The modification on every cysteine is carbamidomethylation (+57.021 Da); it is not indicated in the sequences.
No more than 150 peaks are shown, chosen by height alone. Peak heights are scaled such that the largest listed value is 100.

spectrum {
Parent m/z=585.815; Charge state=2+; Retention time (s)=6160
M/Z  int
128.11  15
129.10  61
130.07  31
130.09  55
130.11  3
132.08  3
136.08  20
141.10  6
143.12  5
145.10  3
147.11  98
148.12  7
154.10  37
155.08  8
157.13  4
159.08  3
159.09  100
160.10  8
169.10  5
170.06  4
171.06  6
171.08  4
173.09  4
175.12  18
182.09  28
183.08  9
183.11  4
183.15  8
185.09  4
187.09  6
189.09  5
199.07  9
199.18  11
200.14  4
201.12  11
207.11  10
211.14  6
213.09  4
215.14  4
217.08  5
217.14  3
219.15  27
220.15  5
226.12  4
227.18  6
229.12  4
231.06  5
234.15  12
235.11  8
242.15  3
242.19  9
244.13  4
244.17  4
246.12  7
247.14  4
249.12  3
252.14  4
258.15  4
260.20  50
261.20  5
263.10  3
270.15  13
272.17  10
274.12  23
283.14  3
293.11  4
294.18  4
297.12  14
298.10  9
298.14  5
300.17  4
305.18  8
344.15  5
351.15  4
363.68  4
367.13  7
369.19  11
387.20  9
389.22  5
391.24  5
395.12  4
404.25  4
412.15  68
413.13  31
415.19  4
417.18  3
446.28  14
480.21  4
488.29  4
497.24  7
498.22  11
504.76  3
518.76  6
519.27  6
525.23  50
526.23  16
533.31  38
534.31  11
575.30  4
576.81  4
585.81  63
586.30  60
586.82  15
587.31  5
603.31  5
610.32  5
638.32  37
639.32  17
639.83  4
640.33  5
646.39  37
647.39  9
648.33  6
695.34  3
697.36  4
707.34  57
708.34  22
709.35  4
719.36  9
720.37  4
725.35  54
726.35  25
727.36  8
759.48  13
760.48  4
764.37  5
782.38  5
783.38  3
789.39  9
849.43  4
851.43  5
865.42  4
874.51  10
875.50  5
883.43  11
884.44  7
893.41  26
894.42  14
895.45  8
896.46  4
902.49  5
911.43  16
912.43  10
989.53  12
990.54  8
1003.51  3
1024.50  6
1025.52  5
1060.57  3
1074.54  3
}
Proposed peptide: QAD[-18.0106]DIISWLK
P(correct): 0.75
Other possibilities: QADD[-18.0106]IISWLK - 0.10
Same sequence; the site is what is uncertain.
Assignments, taking the likeliest candidate: 129.10 -> y1-H2O, 130.09 -> y1-NH3, 130.11 -> y1-H2O isotope, 147.11 -> y1, 148.12 -> y1 isotope, 159.09 -> immonium W, 160.10 -> immonium W isotope, 182.09 -> b2-H2O, 183.08 -> b2-NH3, 183.11 -> int IS-H2O, 199.18 -> int II-CO, 201.12 -> int IS, 227.18 -> int II, 229.12 -> int DI, 242.19 -> y2-H2O, 246.12 -> int SW-CO, 260.20 -> y2, 261.20 -> y2 isotope, 272.17 -> int WL-CO, 274.12 -> int SW, 297.12 -> b3, 300.17 -> int WL, 369.19 -> int ISW-H2O, 387.20 -> int ISW, 395.12 -> b4-NH3, 412.15 -> b4, 446.28 -> y3, 497.24 -> a5, 525.23 -> b5, 526.23 -> b5 isotope, 533.31 -> y4, 534.31 -> y4 isotope, 576.81 -> prec-H2O++, 585.81 -> prec++, 610.32 -> a6, 638.32 -> b6, 639.32 -> b6 isotope, 640.33 -> b6 2nd isotope, 646.39 -> y5, 647.39 -> y5 isotope, 697.36 -> a7, 707.34 -> b7-H2O, 708.34 -> b7-H2O isotope, 709.35 -> b7-H2O 2nd isotope, 725.35 -> b7, 726.35 -> b7 isotope, 727.36 -> b7 2nd isotope, 759.48 -> y6, 760.48 -> y6 isotope, 874.51 -> y7, 883.43 -> a8, 884.44 -> a8 isotope, 893.41 -> b8-H2O, 894.42 -> b8-H2O isotope, 911.43 -> b8, 912.43 -> b8 isotope

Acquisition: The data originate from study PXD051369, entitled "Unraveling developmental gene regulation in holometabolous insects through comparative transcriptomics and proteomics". Sample source (organism): Bombyx mori. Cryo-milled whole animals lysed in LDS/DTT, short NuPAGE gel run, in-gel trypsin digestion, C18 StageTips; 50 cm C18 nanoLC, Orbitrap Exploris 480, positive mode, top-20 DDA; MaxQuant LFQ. Sample conditions: material: whole animal; time: pupa, day 3 post-pupation; stage: pupa. Enzymatic digestion was performed using trypsin. The instrument was Orbitrap Exploris 480, and the fragmentation method was HCD.